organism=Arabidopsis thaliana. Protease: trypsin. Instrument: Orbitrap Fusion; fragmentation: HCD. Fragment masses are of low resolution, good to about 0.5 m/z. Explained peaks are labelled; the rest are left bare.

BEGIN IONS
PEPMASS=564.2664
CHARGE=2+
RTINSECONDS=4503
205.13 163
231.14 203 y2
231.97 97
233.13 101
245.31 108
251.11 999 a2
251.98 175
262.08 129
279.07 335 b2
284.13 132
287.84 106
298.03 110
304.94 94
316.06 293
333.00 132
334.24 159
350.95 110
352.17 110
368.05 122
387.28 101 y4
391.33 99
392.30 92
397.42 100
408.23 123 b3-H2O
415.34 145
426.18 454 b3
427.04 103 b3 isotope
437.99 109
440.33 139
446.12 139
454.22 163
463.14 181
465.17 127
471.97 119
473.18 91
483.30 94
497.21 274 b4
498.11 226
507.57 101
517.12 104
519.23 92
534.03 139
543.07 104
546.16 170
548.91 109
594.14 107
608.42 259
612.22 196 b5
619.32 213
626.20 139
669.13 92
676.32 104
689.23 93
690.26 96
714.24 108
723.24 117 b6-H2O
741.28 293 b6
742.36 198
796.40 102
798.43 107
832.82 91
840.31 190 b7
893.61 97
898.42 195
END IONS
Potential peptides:
* DYFADEVGVL 99%
Modified residues: none; Chemical formula: C52H74N10O18; Calculated mass: 1126.5183 Da; Error: -0.0 ppm; Intensity explained: 33%; Bond coverage: 7 of 9; Source protein: Translation factor GUF1 homolog, chloroplastic (At5g08650, Q9FNM5); Protein's organism: Arabidopsis thaliana; Order not fixed by the main ion series: D1-Y2, V9-L10